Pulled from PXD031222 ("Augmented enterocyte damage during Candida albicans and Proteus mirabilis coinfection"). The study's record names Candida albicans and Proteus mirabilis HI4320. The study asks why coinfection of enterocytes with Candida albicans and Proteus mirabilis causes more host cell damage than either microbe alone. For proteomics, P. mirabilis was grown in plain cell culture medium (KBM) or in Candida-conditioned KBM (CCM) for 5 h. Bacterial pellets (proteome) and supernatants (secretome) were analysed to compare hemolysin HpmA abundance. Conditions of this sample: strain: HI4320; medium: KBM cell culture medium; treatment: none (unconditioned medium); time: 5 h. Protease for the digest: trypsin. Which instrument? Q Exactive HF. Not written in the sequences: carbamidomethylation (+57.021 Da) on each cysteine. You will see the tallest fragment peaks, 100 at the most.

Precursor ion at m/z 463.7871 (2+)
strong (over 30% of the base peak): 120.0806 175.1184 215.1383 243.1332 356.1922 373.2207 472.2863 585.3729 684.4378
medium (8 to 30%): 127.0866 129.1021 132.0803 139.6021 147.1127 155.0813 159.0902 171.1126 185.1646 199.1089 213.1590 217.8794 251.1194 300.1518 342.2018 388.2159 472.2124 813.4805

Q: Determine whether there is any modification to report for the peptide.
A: None.

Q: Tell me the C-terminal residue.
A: It is arginine (R).

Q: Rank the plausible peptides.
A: LEVLVPTR
ID confidence: secure, 99%
Lower-ranked matches: nothing close

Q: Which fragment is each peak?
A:
- 215.1383: a2
- 684.4378: y6
- 243.1332: b2
- 585.3729: y5
- 356.1922: y3-NH3
- 373.2207: y3
- 472.2863: y4
- 175.1184: y1
- 185.1646: internal VL-CO
- 213.1590: internal VL
- 813.4805: y7
- 342.2018: b3
- 199.1089: internal PT
- 171.1126: internal PT-CO

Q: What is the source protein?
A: Lipoprotein (PMI0112, B4EU50, Proteus mirabilis), residues 67 to 74.

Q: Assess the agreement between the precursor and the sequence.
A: The error is 0.0 ppm relative to the theoretical m/z of 463.7871.